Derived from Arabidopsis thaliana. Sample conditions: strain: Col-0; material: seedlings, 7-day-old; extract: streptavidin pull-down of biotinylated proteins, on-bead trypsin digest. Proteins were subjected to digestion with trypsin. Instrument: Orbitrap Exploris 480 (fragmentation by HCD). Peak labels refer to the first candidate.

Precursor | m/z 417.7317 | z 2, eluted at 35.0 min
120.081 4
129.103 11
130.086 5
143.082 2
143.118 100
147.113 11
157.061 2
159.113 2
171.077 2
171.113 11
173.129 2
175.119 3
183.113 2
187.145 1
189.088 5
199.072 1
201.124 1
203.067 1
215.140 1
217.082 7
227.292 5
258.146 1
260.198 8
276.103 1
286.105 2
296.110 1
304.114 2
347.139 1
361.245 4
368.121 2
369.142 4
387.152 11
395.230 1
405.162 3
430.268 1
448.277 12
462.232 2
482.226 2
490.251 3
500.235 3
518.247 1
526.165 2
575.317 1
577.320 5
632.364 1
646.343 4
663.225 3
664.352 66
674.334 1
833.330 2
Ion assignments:
mz,ion
147.113,y1
260.198,y2
361.245,y3
448.277,y4
577.320,y5
664.352,y6
171.113,b2
258.146,b3
129.103,y1-H2O
130.086,y1-NH3
430.268,y4-H2O
646.343,y6-H2O
143.118,a2
171.077,int. ST-H2O
173.129,int. IS-CO
183.113,int. IS-H2O
187.145,int. TL-CO
189.088,int. ST
199.072,int. SE-H2O
201.124,int. IS
215.140,int. TL
217.082,int. SE
286.105,int. SES-H2O
304.114,int. SES
405.162,int. SEST
Possible sequences:
1) GISESTLK - 99%
Theoretical neutral mass: 833.4494 Da
Explained intensity: 81%
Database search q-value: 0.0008
Neutral mass: 833.449 Da